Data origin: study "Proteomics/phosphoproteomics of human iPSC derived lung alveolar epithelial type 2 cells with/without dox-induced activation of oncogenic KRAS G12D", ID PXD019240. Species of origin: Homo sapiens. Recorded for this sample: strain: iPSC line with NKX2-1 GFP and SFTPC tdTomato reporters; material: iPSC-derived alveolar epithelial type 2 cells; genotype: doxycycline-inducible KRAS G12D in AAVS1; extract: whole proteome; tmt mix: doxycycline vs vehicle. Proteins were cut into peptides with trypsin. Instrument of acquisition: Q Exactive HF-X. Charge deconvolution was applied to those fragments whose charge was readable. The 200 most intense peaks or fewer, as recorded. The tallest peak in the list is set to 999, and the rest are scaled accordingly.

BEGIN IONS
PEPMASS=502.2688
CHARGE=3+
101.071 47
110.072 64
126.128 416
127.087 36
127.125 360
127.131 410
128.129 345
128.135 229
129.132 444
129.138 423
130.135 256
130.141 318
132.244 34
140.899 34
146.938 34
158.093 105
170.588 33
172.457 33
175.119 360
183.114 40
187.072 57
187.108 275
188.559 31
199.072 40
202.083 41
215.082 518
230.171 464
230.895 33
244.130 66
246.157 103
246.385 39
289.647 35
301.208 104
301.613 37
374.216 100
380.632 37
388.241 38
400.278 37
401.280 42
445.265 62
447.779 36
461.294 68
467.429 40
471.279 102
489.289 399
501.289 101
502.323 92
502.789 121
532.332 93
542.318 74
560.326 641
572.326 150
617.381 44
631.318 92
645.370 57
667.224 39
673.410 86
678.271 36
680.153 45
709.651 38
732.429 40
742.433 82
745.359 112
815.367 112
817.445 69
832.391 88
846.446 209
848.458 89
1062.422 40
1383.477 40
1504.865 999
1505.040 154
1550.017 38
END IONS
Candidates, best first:
#1 [+229.1629]-ASTALSNEQQAR, probability 0.99
Modified residues: a TMT 6/10/11-plex tag on the N-terminus; Chemical formula: C58[13C]4H106N19[15N]O23; Calculated mass: 1503.7844 Da; Explained intensity: 61%; Bond coverage: 10 of 11; From protein: Nucleoprotein TPR (TPR, P12270); Position in protein: 1054-1065; Order not fixed by the main ion series: E8-Q9
Labelled peaks: 175.119 = y1 | 246.157 = y2 | 374.216 = y3 | 631.318 = y5 | 745.359 = y6 | 832.391 = y7 | 301.208 = b1 | 388.241 = b2 | 489.289 = b3 | 560.326 = b4 | 673.410 = b5 | 158.093 = y1-NH3 | 815.367 = y7-NH3 | 471.279 = b3-H2O | 542.318 = b4-H2O | 742.433 = b6-H2O | 461.294 = a3 | 532.332 = a4 | 101.071 = Q immonium | 230.171 = cleaved tag | 126.128 = reporter | 127.125 = reporter | 127.131 = reporter | 128.129 = reporter | 128.135 = reporter | 129.132 = reporter | 129.138 = reporter | 130.135 = reporter | 130.141 = reporter